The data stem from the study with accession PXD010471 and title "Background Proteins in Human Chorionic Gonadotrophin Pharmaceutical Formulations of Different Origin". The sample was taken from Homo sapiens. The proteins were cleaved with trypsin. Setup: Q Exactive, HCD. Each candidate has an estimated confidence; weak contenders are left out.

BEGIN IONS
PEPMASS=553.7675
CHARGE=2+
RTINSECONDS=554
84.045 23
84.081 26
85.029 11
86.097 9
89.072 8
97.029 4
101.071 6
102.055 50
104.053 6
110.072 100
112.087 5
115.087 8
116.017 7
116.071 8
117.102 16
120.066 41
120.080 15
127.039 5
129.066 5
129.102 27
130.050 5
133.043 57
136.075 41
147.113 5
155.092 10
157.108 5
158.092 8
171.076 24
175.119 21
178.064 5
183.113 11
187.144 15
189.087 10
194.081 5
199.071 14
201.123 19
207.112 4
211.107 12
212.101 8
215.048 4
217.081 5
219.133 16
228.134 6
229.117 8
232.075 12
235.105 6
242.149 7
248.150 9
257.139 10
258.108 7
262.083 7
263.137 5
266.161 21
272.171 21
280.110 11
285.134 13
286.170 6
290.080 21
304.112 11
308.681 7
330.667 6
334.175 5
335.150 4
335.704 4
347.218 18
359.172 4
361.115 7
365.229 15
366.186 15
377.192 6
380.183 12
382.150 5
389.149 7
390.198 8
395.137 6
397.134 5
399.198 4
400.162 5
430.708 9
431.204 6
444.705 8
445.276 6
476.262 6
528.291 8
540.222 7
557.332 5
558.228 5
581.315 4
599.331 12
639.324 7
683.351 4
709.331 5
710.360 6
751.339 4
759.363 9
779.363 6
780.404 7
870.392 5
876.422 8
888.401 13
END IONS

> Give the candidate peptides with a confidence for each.
HKVYAC(cam)EVT
Probability: 0.99
Other contenders: none

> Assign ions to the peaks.
- immonium E-H2O, 84.045
- immonium K-NH3, 84.081
- y1-H2O, 102.055
- immonium H, 110.072
- y1, 120.066
- immonium C(cam), 133.043
- immonium Y, 136.075
- y2-H2O, 201.123
- y2, 219.133
- b2-H2O, 248.150
- b2, 266.161
- VYA internal, 334.175
- b3-H2O, 347.218
- AC(cam)E internal, 361.115
- b3, 365.229
- b6 2+, 380.183
- C(cam)EV internal, 389.149
- YAC(cam) internal, 395.137
- b7 2+, 444.705
- b4, 528.291
- b5-H2O, 581.315
- b5, 599.331
- b6, 759.363
- b7-H2O, 870.392
- b7, 888.401